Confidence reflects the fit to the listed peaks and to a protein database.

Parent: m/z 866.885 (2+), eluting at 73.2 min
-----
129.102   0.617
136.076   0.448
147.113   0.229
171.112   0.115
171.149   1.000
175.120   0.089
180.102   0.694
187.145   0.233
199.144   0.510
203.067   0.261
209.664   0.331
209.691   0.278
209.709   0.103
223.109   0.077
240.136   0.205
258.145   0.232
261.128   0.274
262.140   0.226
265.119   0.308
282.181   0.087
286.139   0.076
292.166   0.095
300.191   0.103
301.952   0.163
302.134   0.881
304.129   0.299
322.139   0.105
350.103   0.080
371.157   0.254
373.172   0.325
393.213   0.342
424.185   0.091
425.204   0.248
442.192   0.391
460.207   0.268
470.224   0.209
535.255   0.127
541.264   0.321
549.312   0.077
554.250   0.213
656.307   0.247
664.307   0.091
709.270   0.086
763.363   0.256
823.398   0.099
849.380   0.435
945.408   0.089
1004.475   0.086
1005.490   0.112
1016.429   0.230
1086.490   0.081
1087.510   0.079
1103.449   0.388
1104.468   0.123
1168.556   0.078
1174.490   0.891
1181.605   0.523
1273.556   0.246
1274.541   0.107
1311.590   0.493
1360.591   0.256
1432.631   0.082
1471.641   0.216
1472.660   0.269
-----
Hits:
- SDVASVASADEFEYKD - firm
PTMs: none | Chemical formula: C74H109N17O31 | Monoisotopic mass: 1731.7475 Da | Share of listed intensity explained: 38% | Bonds covered: 10 of 15
Annotated peaks:
-----
129.102   0.617 none
136.076   0.448 Y immonium
147.113   0.229 none
171.112   0.115 none
171.149   1.000 none
175.120   0.089 none
180.102   0.694 none
187.145   0.233 none
199.144   0.510 none
203.067   0.261 b2
209.664   0.331 none
209.691   0.278 none
209.709   0.103 none
223.109   0.077 none
240.136   0.205 int(VAS-H2O)
258.145   0.232 int(VAS)
261.128   0.274 none
262.140   0.226 y2
265.119   0.308 none
282.181   0.087 none
286.139   0.076 int(DVA)
292.166   0.095 none
300.191   0.103 none
301.952   0.163 none
302.134   0.881 b3
304.129   0.299 none
322.139   0.105 none
350.103   0.080 none
371.157   0.254 none
373.172   0.325 b4
393.213   0.342 none
424.185   0.091 none
425.204   0.248 y3
442.192   0.391 b5-H2O
460.207   0.268 b5
470.224   0.209 none
535.255   0.127 none
541.264   0.321 b6-H2O
549.312   0.077 none
554.250   0.213 y4
656.307   0.247 none
664.307   0.091 none
709.270   0.086 none
763.363   0.256 none
823.398   0.099 none
849.380   0.435 none
945.408   0.089 none
1004.475   0.086 none
1005.490   0.112 none
1016.429   0.230 y8
1086.490   0.081 none
1087.510   0.079 none
1103.449   0.388 y9
1104.468   0.123 none
1168.556   0.078 none
1174.490   0.891 y10
1181.605   0.523 none
1273.556   0.246 y11
1274.541   0.107 none
1311.590   0.493 none
1360.591   0.256 y12
1432.631   0.082 none
1471.641   0.216 b14
1472.660   0.269 none
-----

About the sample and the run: The sample was obtained from Arabidopsis thaliana. Conditions of this sample: strain: Columbia-0; genotype: wild type. The protease here was trypsin. Peptides were fragmented with HCD and the spectra were recorded on Q Exactive HF.